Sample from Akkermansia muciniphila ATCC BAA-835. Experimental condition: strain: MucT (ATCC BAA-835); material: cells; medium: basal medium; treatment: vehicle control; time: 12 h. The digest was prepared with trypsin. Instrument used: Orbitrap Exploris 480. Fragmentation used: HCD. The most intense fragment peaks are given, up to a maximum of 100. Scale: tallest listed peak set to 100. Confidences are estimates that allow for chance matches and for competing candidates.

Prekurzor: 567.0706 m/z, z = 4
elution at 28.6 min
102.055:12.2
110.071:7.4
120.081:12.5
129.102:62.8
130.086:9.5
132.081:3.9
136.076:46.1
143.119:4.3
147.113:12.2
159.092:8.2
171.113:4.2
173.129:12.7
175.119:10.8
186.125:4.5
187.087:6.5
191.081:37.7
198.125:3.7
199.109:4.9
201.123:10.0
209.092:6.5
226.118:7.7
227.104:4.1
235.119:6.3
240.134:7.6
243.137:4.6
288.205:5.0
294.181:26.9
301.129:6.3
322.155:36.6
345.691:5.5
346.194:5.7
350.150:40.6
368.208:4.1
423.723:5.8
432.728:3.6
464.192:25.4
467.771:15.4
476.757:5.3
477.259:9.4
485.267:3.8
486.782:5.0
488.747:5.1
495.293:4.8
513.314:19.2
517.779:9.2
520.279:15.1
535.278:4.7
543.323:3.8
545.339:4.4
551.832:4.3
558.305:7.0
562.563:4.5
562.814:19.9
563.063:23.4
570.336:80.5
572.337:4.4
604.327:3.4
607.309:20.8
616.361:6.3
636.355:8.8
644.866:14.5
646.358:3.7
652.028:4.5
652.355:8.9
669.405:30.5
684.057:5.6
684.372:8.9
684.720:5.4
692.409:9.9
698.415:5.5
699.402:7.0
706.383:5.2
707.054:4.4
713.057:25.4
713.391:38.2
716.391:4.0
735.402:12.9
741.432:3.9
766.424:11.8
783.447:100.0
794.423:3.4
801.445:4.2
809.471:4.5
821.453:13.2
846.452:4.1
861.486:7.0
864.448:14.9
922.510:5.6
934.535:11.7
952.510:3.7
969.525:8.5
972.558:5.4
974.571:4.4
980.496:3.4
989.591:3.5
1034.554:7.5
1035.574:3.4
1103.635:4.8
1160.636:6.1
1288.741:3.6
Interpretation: KSIERLVYLEGIEKSPEFK
P(correct): 99%
Elemental formula: C104H169N25O31
Backbone bonds with an ion: 13 of 18
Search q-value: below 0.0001
Protein: Small ribosomal subunit protein uS2 (rpsB, B2UPX6)
Organism: Akkermansia muciniphila
Measured neutral mass: 2264.253 Da
Order taken from the database: E4-Y8, P16-E17
Fragment assignments:
- immonium E, 102.055
- immonium F, 120.081
- y1-18, 129.102
- y1-17, 130.086
- immonium Y, 136.076
- y1, 147.113
- b2-18, 198.125
- b2-17, 199.109
- y2, 294.181
- y6^2, 368.208
- y7-18^2, 423.723
- y7^2, 432.728
- b8-17^2, 486.782
- b8^2, 495.293
- y9^2, 517.779
- y4, 520.279
- b9-17^2, 543.323
- b9^2, 551.832
- parent-18^4, 562.563
- parent-17^4, 562.814
- parent-17^4 iso1, 563.063
- y5, 607.309
- b10^2, 616.361
- b11-17^2, 636.355
- b11^2, 644.866
- y16^3, 646.358
- y17^3, 684.057
- b12-18^2, 692.409
- b18^3, 707.054
- y18^3, 713.057
- y18^3 iso1, 713.391
- y6, 735.402
- b14-17^2, 821.453
- y7-18, 846.452
- y7, 864.448
- b8-17, 972.558
- b8, 989.591
- y9, 1034.554
- b11, 1288.741
Another precursor seems to contribute: YWNVGPQLR, charge 2, m/z 566.80; its peaks: y1 175.119, y2 288.205, b2 350.150, b3 464.192, y4 513.314, y5 570.336, y6 669.405, y7 783.447, y8 969.525